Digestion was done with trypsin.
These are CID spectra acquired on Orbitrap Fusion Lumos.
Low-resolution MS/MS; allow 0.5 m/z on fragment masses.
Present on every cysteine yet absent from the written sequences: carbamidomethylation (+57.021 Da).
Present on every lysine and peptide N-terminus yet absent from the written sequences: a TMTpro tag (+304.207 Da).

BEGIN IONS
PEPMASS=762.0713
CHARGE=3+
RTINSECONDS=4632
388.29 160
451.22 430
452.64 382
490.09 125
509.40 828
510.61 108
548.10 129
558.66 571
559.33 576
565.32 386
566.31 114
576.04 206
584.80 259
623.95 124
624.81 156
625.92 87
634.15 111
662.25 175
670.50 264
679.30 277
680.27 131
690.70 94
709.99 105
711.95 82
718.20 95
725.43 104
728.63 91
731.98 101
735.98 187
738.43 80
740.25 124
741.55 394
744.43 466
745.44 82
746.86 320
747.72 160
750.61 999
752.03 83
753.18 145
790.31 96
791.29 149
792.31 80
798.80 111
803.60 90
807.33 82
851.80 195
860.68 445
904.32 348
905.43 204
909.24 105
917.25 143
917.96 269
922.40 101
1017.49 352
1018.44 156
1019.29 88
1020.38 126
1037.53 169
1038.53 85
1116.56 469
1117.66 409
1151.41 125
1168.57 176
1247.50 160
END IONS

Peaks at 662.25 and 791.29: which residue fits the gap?
With a residue mass of 129.04, glutamate (E) matches the gap of 129.04.

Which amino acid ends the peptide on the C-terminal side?
That is lysine (K).

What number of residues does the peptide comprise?
Length: 14 residues.

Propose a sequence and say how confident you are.
LEDEILVMDDQNNK (99%)

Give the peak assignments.
451.22 = y1 | 565.32 = y2 | 679.30 = y3 | 807.33 = y4 | 922.40 = y5 | 1037.53 = y6 | 1168.57 = y7 | 584.80 = y7^2+ | 690.70 = y9^2+ | 662.25 = b3 | 791.29 = b4 | 904.32 = b5 | 1017.49 = b6 | 509.40 = b6^2+ | 1116.56 = b7 | 558.66 = b7^2+ | 624.81 = b8^2+ | 860.68 = b12^2+ | 790.31 = y4-17 | 1020.38 = y6-17 | 1151.41 = y7-17 | 566.31 = y2 M+1 | 680.27 = y3 M+1 | 792.31 = b4 M+1 | 905.43 = b5 M+1 | 1018.44 = b6 M+1 | 1038.53 = y6 M+1 | 1117.66 = b7 M+1

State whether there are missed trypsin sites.
No missed sites.

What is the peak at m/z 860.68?
The ion b12^2+ accounts for m/z 860.68: the first 12 residues (LEDEILVMDDQN), charge 2+.

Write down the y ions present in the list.
y1, y2, y3, y4, y5, y6, y7 and y9.